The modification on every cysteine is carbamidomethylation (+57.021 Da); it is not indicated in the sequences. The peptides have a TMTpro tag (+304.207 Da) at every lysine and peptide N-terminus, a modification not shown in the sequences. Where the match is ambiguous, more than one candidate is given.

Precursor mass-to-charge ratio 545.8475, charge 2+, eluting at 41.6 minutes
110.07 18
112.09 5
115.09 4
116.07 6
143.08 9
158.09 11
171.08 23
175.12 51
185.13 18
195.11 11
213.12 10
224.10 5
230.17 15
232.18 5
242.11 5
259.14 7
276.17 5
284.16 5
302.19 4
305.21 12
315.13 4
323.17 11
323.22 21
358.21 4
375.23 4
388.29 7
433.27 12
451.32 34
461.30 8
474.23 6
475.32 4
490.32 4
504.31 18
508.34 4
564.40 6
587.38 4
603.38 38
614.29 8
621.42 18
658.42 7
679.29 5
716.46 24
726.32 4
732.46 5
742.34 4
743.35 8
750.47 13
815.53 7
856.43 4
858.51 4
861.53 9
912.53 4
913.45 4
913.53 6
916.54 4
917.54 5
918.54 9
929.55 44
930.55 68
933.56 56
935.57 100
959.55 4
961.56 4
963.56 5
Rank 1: QAVIVTR - very strong, 98%
Modifications: only the fixed ones
Elemental formula: C42[13C]7H88N12[15N]2O13
Monoisotopic mass: 1089.6831 Da
Precursor error: -2.4 ppm
Bond coverage: 6 of 6
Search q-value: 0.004
From protein: Pro-interleukin-16 (IL16, Q14005)
Residues: 1190-1196
Protein's organism: Homo sapiens
Stretches of unproven order: none
Fragment ions: 112.09 -> R-17 immonium; 158.09 -> y1-17; 175.12 -> y1; 259.14 -> y2-17; 276.17 -> y2; 305.21 -> whole tag; 358.21 -> y3-17; 375.23 -> y3; 433.27 -> b1; 504.31 -> b2; 587.38 -> y5; 603.38 -> b3; 658.42 -> y6; 716.46 -> b4; 815.53 -> b5

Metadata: The sample derives from Homo sapiens. Digested with trypsin. Run on Orbitrap Exploris 480, fragmented with HCD.